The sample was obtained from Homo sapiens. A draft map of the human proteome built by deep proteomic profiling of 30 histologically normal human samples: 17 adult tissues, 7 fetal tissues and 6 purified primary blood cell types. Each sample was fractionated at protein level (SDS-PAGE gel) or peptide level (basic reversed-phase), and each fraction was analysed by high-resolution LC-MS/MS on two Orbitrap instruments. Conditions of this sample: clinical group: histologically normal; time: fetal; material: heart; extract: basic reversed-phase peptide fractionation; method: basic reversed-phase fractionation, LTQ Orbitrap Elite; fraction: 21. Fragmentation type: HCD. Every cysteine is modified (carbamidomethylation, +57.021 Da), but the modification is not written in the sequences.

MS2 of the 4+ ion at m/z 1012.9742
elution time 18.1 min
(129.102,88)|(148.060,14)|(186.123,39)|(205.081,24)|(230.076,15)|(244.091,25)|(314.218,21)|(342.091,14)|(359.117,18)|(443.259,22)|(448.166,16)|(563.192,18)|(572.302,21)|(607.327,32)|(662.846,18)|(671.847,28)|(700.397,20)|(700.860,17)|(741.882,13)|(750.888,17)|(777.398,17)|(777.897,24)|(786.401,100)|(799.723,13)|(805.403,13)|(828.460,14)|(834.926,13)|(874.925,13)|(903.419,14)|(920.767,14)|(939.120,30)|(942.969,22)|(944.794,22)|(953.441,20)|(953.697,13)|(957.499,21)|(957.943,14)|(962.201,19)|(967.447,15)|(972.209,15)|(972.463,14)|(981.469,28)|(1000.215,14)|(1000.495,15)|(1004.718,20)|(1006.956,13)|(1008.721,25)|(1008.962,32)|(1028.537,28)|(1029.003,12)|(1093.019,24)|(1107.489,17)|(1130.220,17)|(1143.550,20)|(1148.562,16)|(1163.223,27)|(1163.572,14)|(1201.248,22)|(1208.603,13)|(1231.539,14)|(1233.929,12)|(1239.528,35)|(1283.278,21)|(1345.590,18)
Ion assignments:
148.060  y1 +E
205.081  y2 +G
448.166  y4 +NE
563.192  y5 +D
1107.489  y10
1239.528  y23++
186.123  b2 +GK
314.218  b3 +K
443.259  b4 +E
572.302  b5 +E
700.397  b6 +K
828.460  b7 +Q
957.499  b8 +E
1028.537  b9 +A
607.327  b11++ +GK
671.847  b12++ +E
750.888  b14++ +GT
786.401  b15++ +A
834.926  b16++ +P
942.969  b18++ +SE
1093.019  b21++ +NGE
1143.550  b22++ +T
805.403  b23+++ +K
981.469  b28+++
1201.248  b34+++
1345.590  y26-NH3++
662.846  b12-H2O++
741.882  b14-H2O++
777.398  b15-H2O++
777.897  b15-NH3++
1008.721  parent-NH3++++
230.076  int(DN)
244.091  int(EN)
359.117  int(DNE)
Leading candidate: GKKEEKQEAGKEGTAPSENGETKAEEAQKTESVDNEGE [99%]
Calculated mass: 4047.8629 Da
Mass error: +1.2 ppm
Matched intensity: 58%
Backbone bonds with an ion: 22 of 37
Source protein: High mobility group nucleosome-binding domain-containing protein 3 (HMGN3, Q15651)
Taxon: Homo sapiens
Observed mass: 4047.868 Da
Order not fixed by the main ion series: G1-K2, G10-K11, G13-T14, S17-E18, N19-E21, A24-Q28, K29-V33, N35-E36